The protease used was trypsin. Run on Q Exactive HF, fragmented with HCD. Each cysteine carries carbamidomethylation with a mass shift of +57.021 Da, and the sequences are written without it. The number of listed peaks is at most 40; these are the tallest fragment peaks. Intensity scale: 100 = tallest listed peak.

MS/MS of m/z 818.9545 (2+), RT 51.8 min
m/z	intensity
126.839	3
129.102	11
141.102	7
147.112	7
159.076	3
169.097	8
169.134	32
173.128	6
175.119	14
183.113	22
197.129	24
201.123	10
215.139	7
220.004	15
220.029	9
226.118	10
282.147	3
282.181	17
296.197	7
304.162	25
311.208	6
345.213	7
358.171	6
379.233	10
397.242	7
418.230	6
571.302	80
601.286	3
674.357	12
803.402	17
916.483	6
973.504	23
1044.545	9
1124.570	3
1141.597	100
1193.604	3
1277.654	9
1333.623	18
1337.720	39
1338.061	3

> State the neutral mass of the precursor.
The calculation (m/z − 1.00728) × 2 returns 1635.894 Da.

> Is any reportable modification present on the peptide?
No, nothing to report.

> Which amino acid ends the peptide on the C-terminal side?
Arginine [R].

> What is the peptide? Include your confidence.
VTVPVPAGIENGQTVR
Posterior probability: 0.99

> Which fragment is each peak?
141.10 (internal PA-CO), 169.10 (internal PA), 169.13 (internal VP-CO), 173.13 (a2), 175.12 (y1), 183.11 (b2-H2O), 197.13 (internal VP), 201.12 (b2), 226.12 (internal PAG), 282.18 (b3-H2O), 296.20 (internal VPV), 379.23 (b4-H2O), 397.24 (b4), 571.30 (y11++), 674.36 (y6), 803.40 (y7), 916.48 (y8), 973.50 (y9), 1044.55 (y10), 1124.57 (y11-NH3), 1141.60 (y11), 1337.72 (y13)

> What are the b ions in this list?
b2 and b4.